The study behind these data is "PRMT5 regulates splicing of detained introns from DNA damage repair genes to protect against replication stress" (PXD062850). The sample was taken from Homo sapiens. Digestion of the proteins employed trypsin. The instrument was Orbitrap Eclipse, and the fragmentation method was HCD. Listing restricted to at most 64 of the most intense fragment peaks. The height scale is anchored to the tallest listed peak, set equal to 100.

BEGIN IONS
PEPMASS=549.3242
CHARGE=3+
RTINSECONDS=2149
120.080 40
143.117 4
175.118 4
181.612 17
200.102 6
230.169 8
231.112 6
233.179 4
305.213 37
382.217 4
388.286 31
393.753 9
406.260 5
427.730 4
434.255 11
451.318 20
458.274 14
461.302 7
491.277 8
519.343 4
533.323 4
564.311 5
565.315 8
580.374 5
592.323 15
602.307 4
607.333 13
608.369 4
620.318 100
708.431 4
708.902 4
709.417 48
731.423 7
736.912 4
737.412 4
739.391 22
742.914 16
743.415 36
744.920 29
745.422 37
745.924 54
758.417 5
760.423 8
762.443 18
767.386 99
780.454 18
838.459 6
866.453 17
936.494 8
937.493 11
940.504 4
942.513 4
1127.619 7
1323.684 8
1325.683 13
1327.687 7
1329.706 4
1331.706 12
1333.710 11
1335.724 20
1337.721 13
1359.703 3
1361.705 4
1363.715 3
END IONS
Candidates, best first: no reliable match
Neutral mass: 1644.951 Da